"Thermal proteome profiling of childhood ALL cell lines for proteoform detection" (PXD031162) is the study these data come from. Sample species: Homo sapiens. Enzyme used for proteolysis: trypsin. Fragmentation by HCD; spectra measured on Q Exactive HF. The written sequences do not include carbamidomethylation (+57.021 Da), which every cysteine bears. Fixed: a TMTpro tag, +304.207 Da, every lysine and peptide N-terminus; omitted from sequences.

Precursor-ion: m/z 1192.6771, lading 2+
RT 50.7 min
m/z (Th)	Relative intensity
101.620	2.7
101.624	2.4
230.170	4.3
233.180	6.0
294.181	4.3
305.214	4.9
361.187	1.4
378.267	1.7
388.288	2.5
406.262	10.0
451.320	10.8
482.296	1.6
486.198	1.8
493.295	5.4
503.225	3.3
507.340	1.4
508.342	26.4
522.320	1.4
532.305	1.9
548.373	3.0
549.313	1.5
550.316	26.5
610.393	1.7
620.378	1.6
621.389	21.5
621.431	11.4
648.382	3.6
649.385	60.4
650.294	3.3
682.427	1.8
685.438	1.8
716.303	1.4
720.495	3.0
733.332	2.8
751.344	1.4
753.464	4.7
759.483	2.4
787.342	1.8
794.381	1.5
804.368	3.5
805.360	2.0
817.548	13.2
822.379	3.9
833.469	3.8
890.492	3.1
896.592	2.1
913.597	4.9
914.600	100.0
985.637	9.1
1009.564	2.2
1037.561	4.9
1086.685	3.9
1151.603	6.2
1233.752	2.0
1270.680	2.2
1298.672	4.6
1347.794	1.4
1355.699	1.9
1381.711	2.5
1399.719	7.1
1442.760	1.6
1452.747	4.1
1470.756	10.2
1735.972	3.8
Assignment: TSGVPSGFNFTAPPVLGK
Match confidence: 0.99
Elemental formula: C98[13C]14H176N22[15N]4O30
Theoretical neutral mass: 2383.3397 Da
Error: -0.0 ppm
Bonds covered: 16 of 17
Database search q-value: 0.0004
Protein: Nuclear pore complex protein Nup214 (NUP214, P35658)
Species: Homo sapiens
Measured neutral mass: 2383.340 Da
Order not shown by the fragments: P5-S6
Assignments: 914.600 = y_6; 649.385 = b_4; 550.316 = b_3; 508.342 = y_2; 621.389 = a_4; 817.548 = y_5; 621.431 = y_3; 451.320 = y_1; 1470.756 = b_12; 406.262 = b_1; 985.637 = y_7; 1399.719 = b_11; 1151.603 = b_9; 493.295 = b_2; 1037.561 = b_8; 305.214 = tag ion; 1298.672 = b_10; 294.181 = internal PPV; 1452.747 = b_12-H2O; 1086.685 = y_8; 833.469 = b_6; 1735.972 = y_14; 503.225 = internal PSGFN; 650.294 = internal PSGFNF; 890.492 = b_7; 720.495 = y_4; 1381.711 = b_11-H2O; 1009.564 = a_8; 1270.680 = a_10; 1233.752 = y_9; 532.305 = b_3-H2O; 378.267 = a_1; 1442.760 = a_12; 1347.794 = y_10; 522.320 = a_3